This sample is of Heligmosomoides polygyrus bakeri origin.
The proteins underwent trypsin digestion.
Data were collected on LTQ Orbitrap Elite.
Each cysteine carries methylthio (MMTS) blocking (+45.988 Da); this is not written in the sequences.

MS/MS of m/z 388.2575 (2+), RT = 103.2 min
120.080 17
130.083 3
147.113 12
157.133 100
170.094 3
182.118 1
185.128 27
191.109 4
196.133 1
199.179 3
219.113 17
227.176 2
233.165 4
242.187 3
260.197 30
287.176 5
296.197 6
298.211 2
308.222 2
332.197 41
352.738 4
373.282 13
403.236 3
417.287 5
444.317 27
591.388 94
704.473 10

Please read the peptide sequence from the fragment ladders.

The precursor's neutral mass is 774.500 Da, given m/z 388.2575 and charge 2+.

y ladder, starting at 19.018 for water plus a proton, read from the C-terminus:
y1 147.113: +128.095 = K
y2 260.197: +113.084 = L/I
y3 373.282: +113.085 = L/I
y4 444.317: +71.035 = A
y5 591.388: +147.071 = F
y6 704.473: +113.085 = L/I
From the last y ion up to MH+: 71.03 = A

b ladder, starting at 1.007 for a proton, read from the N-terminus:
b2 185.128: +184.121 = a gap that could be A + L/I
b3 332.197: +147.069 = F
b4 403.236: +71.039 = A
The gap from the last b ion to the whole peptide (MH+, less water) is 354.26, which corresponds to a gap that this step does not resolve

For the matched peptide, ALFAIIK, the calculated mass is 774.500 Da. These steps cannot tell L from I.

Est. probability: 98%
Fragment annotation:
ion	m/z
y1	147.113
y2	260.197
y3	373.282
y4	444.317
y5	591.388
y5++	296.197
y6	704.473
y6++	352.738
b2	185.128
b3	332.197
b4	403.236
y2-H2O	242.187
a2	157.133
int FA	219.113
int II	227.176
int AII	298.211
immonium F	120.080